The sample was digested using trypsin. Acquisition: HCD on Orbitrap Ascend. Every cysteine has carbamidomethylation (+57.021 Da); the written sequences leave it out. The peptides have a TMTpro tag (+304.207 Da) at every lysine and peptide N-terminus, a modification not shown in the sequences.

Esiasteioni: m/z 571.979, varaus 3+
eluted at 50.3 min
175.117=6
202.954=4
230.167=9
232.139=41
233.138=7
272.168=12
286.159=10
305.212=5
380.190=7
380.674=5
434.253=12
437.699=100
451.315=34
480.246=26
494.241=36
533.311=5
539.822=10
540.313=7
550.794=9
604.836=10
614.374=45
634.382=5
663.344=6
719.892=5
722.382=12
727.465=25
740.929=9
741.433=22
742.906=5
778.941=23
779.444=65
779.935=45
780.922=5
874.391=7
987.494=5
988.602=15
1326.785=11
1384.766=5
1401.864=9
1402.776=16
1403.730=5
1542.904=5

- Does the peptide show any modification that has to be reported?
  No modifications to list.

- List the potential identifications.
  EHMGDILYK
Confidence: 0.99
Other candidates: none in contention

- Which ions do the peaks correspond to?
  286.159	b2^2
305.212	tag ion
380.190	b4^2
434.253	b1
437.699	b5^2
451.315	y1
494.241	b6^2
550.794	b7^2
614.374	y2
727.465	y3
874.391	b5
987.494	b6

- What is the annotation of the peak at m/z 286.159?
  At m/z 286.159: b2^2, corresponding to the first 2 residues (EH), charge 2+.